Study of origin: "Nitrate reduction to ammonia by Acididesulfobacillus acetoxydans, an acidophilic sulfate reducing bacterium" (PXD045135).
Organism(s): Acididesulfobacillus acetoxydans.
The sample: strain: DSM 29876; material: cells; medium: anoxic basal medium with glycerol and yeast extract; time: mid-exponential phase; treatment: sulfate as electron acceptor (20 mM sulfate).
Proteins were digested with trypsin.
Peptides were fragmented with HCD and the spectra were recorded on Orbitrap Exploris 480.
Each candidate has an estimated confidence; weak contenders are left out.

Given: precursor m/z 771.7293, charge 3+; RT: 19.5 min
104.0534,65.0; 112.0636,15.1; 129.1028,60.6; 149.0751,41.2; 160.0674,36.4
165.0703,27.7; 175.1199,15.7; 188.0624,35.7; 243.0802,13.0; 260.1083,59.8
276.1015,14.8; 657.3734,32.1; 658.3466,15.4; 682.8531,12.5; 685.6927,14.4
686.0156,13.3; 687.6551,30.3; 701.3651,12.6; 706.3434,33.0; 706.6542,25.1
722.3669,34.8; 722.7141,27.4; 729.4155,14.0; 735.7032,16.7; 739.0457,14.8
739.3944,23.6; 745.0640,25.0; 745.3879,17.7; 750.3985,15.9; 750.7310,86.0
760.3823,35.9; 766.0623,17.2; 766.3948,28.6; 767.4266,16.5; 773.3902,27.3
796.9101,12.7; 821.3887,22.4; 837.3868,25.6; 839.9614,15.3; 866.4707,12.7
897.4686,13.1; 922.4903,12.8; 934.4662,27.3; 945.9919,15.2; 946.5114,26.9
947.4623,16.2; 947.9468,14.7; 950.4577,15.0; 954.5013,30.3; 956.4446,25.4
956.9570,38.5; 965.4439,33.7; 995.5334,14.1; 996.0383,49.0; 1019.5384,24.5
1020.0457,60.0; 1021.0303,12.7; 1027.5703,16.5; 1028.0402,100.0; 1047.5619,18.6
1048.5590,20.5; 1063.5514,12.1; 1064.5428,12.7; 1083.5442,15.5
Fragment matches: [(175.12, "y1"), (706.34, "y6"), (821.39, "y7"), (934.47, "y8"), (1047.56, "y9"), (945.99, "y16++"), (1019.54, "y17++"), (1083.54, "y18++"), (722.71, "y18+++"), (276.10, "b2"), (766.06, "parent-NH3+++"), (104.05, "M immonium"), (766.39, "parent-NH3+++ M+1"), (1048.56, "y9 M+1")]
Putative IDs:
1. M(+15.99)QFNDTEKKKLLDEGMLTR	85%
2. something unlisted	15%
Error: +6.7 ppm
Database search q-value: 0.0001
Source protein: Uncharacterized protein (DEACI_2496, A0A8S0XXK7)
Protein positions: 1-19